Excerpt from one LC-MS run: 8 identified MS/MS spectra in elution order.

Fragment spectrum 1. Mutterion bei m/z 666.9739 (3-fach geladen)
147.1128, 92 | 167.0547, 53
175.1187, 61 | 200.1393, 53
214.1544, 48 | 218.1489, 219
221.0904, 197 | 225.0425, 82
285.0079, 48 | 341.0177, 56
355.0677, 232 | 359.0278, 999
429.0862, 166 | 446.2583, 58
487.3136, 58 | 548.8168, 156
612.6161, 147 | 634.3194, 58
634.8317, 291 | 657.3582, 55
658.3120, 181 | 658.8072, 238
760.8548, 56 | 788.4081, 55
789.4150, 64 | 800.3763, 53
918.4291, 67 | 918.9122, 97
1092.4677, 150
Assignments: y(1) +K at 147.1128 | y(2) +A at 218.1489 | y(4) +VE at 446.2583 | y(7) +NEV at 788.4081 | y(13)^2 at 760.8548 | y(16)^2 +GEE at 918.4291 | y(16)^3 at 612.6161 | b(2) +YG at 221.0904 | y(2)-18 at 200.1393
Sequence: YGEEKSDNC[Carbamidomethyl]KNEVVEAK - 90%
Source protein: Uncharacterized protein (A0A7M7IXL6)
Position in protein: 393-409
Protein's organism: Nasonia vitripennis
Order not shown by the fragments: K5-K10, N11-V13, V14-E15

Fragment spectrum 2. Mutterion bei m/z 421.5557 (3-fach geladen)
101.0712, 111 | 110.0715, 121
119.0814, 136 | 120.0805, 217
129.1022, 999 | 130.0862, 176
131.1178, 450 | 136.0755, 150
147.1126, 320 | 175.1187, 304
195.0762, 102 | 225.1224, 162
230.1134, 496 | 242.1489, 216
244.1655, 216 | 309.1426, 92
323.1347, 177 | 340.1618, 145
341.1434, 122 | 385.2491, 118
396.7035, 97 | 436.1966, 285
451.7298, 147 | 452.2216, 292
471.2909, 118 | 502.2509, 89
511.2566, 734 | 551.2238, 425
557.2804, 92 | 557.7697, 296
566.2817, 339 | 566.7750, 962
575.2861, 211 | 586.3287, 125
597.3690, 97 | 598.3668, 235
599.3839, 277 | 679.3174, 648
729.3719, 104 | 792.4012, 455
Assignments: y(1) +R at 175.1187 | y(3) +C[Carbamidomethyl]T at 436.1966 | y(4) +D at 551.2238 | y(5) +K at 679.3174 | y(5)^2 at 340.1618 | y(6) +I at 792.4012 | y(6)^2 at 396.7035 | y(8)^2 +TQ at 511.2566 | y(9)^2 +Q at 575.2861 | b(2) +LQ at 242.1489 | y(7)-18^2 at 451.7298 | y(7)-17^2 at 452.2216 | y(8)-18^2 at 502.2509 | y(9)-18^2 at 566.2817 | y(9)-17^2 at 566.7750 | b(2)-17 at 225.1224 | int(QT) at 230.1134 | int(TQIK) at 471.2909 | Imm-Q at 101.0712
Sequence: LQTQIKDC[Carbamidomethyl]TR - 99%
Order not shown by the fragments: T3-Q4, C8-T9

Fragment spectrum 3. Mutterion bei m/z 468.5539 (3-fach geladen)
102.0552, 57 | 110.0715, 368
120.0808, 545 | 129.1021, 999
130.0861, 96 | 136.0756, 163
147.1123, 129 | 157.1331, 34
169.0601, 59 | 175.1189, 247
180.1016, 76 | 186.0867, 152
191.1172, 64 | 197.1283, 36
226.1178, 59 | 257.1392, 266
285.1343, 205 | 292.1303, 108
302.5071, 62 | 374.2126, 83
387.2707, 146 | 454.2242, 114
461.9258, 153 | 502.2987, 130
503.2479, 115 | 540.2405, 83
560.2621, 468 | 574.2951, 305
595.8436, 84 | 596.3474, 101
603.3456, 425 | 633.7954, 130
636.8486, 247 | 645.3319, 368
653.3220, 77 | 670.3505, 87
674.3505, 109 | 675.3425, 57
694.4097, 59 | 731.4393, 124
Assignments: y(1) +R at 175.1189 | y(7)^2 at 454.2242 | y(9)^2 +PD at 560.2621 | y(10)^2 +F at 633.7954 | b(2) +HF at 285.1343 | a(2) at 257.1392 | Imm-E at 102.0552 | Imm-H at 110.0715 | Imm-F at 120.0808
Sequence: HFPDEC[Carbamidomethyl]VSTRR - 90%
Source protein: glutamine--fructose-6-phosphate transaminase (isomerizing) (100122547, A0A7M7IND0)
Position in protein: 184-194
Protein's organism: Nasonia vitripennis
Order not shown by the fragments: P3-D4, E5-R10
Looks chimeric with: SGFAAEAQR (2+, m/z 468.73): b(3) at 292.1303 | y(3) at 374.2126 | y(5) at 574.2951 | y(6) at 645.3319

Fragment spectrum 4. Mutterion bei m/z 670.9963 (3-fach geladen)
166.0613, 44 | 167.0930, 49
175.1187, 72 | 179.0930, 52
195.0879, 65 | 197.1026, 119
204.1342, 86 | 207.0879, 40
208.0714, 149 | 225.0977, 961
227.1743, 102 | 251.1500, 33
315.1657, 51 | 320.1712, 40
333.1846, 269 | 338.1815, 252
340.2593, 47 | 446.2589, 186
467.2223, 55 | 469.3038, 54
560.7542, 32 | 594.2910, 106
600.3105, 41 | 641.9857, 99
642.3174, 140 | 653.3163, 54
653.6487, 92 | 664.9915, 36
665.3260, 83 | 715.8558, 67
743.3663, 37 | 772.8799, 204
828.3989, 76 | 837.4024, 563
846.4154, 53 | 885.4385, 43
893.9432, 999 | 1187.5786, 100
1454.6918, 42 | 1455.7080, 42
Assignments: y(1) +R at 175.1187 | y(3) +SA at 333.1846 | y(12) at 1187.5786 | y(12)^2 at 594.2910 | y(14)^2 +SR at 715.8558 | y(15)^2 +N at 772.8799 | y(16)^2 +E at 837.4024 | y(17)^2 +L at 893.9432 | y(18)^3 +H at 641.9857 | b(2) +SH at 225.0977 | b(3) +L at 338.1815 | b(4) +E at 467.2223 | y(9)-18 at 828.3989 | y(17)-17^2 at 885.4385 | b(2)-18 at 207.0879 | b(3)-18 at 320.1712 | a(2) at 197.1026 | precursor-18^3 at 664.9915 | int(HL) at 251.1500 | y(18)^3 isotope at 642.3174 | precursor-18^3 isotope at 665.3260
Sequence: SHLENSRPPFGGGQVDSAR - 90%
Source protein: 26S proteasome non-ATPase regulatory subunit 2 (100121377, A0A7M7GEY0)
Position in protein: 334-352
Protein's organism: Nasonia vitripennis
Order not shown by the fragments: S6-R7, P8-D16, S17-A18

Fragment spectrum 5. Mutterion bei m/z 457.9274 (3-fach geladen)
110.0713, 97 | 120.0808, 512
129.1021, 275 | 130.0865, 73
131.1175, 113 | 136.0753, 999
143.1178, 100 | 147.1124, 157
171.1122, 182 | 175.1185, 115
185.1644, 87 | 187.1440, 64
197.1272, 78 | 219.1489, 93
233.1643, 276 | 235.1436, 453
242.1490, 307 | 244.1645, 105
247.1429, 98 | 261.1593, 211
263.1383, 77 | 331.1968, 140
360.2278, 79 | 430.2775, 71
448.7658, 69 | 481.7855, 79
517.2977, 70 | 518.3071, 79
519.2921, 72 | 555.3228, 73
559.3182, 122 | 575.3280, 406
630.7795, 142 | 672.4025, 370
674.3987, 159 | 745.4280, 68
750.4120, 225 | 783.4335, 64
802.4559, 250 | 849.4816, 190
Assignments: y(1) +K at 147.1124 | y(3) +PS at 331.1968 | y(6) +YKQ at 750.4120 | y(7) +V at 849.4816 | y(8)^2 +L at 481.7855 | y(9)^2 +F at 555.3228 | b(2) +YV at 263.1383 | y(1)-18 at 129.1021 | y(1)-17 at 130.0865 | a(2) at 235.1436 | int(VF-28) at 219.1489 | int(FL-28) at 233.1643 | int(VF) at 247.1429 | int(FL) at 261.1593 | int(VFL) at 360.2278 | int(VYKQ) at 519.2921 | Imm-F at 120.0808 | Imm-Y at 136.0753
Sequence: YVFLVYKQPSK - 99%
Source protein: Uncharacterized protein (100117585, A0A7M7G3Y8)
Position in protein: 143-153
Protein's organism: Nasonia vitripennis
Order not shown by the fragments: Y1-V2, Y6-Q8, P9-S10

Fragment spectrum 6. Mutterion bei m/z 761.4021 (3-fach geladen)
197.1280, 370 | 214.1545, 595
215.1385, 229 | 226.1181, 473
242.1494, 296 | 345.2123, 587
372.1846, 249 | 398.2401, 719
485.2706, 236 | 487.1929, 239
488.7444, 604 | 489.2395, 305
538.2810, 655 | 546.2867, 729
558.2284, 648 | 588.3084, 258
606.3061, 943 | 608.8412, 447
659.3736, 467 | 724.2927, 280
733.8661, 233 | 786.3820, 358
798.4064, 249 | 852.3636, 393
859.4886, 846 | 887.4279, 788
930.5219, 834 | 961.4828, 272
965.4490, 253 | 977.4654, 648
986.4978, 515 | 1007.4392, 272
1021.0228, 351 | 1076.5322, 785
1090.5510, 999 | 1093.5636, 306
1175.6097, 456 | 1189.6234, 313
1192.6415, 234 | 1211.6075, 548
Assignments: y(3) +PTK at 345.2123 | y(5) +SN at 546.2867 | y(6) +I at 659.3736 | y(8) +VT at 859.4886 | y(9) +A at 930.5219 | y(10) +C[Carbamidomethyl] at 1090.5510 | y(11) +V at 1189.6234 | y(19)^2 at 1021.0228 | b(2) +QI at 242.1494 | b(10) at 1093.5636 | b(11) +V at 1192.6415 | b(9)-17 at 977.4654 | b(9)-18^2 at 488.7444 | b(9)-17^2 at 489.2395 | b(10)-17 at 1076.5322 | b(10)-18^2 at 538.2810 | b(11)-17 at 1175.6097 | b(11)-17^2 at 588.3084 | a(2) at 214.1545 | int(TL-18) at 197.1280 | int(TL) at 215.1385
Sequence: QINTLTHGEVVC[Carbamidomethyl]AVTISNPTK - 90%
Order not shown by the fragments: Q1-I2, N3-V10, V14-T15, S17-N18, P19-K21

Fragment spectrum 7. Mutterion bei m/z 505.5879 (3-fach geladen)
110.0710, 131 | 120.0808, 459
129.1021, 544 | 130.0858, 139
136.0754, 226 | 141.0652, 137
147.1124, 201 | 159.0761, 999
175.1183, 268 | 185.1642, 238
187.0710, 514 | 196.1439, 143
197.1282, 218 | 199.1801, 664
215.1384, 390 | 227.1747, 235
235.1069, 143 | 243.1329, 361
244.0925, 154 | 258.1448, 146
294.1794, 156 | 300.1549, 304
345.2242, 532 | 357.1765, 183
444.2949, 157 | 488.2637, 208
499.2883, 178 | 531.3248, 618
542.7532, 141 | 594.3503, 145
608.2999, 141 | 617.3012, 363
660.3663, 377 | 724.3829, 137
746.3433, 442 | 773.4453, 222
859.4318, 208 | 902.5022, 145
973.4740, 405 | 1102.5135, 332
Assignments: y(1) +K at 147.1124 | y(2) +F at 294.1794 | y(4) +GH at 488.2637 | y(5) +E at 617.3012 | y(6) +E at 746.3433 | y(7) +L at 859.4318 | y(8) +N at 973.4740 | y(9) +E at 1102.5135 | y(10)^2 +I at 608.2999 | b(2) +DA at 187.0710 | b(3) +L at 300.1549 | y(1)-18 at 129.1021 | y(1)-17 at 130.0858 | y(9)-18^2 at 542.7532 | a(2) at 159.0761 | int(LI-28) at 199.1801 | int(IE-28) at 215.1384 | int(LI) at 227.1747 | int(IE) at 243.1329 | int(EN) at 244.0925 | int(IEN) at 357.1765 | Imm-H at 110.0710 | Imm-F at 120.0808
Sequence: DALIENLEEGHFK - 99%
Source protein: Fatty acid synthase (100121447, A0A7M7GC03)
Position in protein: 1880-1892
Protein's organism: Nasonia vitripennis
Order not shown by the fragments: D1-A2, G10-H11
Looks chimeric with: QLLEKELESVGIR (3+, m/z 505.29): y(1) at 175.1183 | y(3) at 345.2242 | y(4) at 444.2949 | y(5) at 531.3248 | y(6) at 660.3663 | y(7) at 773.4453

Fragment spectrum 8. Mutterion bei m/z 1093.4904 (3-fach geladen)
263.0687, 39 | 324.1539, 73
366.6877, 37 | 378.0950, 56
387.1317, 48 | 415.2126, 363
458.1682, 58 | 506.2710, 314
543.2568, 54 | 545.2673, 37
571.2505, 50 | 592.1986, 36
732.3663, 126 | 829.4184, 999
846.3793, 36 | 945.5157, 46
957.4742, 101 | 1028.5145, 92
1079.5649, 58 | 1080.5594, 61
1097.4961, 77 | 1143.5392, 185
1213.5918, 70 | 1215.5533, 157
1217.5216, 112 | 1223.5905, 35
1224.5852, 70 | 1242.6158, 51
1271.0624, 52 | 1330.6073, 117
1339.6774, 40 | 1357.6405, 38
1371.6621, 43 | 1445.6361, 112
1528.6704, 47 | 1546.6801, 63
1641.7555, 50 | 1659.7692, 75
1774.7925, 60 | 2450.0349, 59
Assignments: y(4) at 506.2710 | y(6) +PE at 732.3663 | y(6)^2 at 366.6877 | y(7) +P at 829.4184 | y(7)^2 at 415.2126 | y(8) +Q at 957.4742 | y(9) +A at 1028.5145 | y(10) +D at 1143.5392 | y(11) +V at 1242.6158 | y(12) +D at 1357.6405 | b(5) at 543.2568 | b(11) at 1217.5216 | b(12) +L at 1330.6073 | b(13) +D at 1445.6361 | b(14) +T at 1546.6801 | b(15) +L at 1659.7692 | b(16) +D at 1774.7925 | b(22) at 2450.0349 | b(14)-18 at 1528.6704 | b(15)-18 at 1641.7555 | int(DM[Oxidation]) at 263.0687 | int(PPE) at 324.1539 | int(DM[Oxidation]D) at 378.0950
Sequence: AADWVFSHSSELDTLDM[Oxidation]DVDAQPPEPSFR - 99%
Source protein: Ubiquitin carboxyl-terminal hydrolase (100122689, A0A7M7TC85)
Position in protein: 710-738
Protein's organism: Nasonia vitripennis
Order not shown by the fragments: A1-V5, F6-E11, P24-E25, P26-R29

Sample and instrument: Sampled organism(s): Nasonia vitripennis. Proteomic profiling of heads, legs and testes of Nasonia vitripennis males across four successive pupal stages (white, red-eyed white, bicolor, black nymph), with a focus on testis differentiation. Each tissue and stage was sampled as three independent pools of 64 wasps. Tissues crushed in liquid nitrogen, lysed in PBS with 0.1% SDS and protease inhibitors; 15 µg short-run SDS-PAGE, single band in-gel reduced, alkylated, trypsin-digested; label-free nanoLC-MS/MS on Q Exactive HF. The sample was digested using trypsin. Recorded on Q Exactive HF.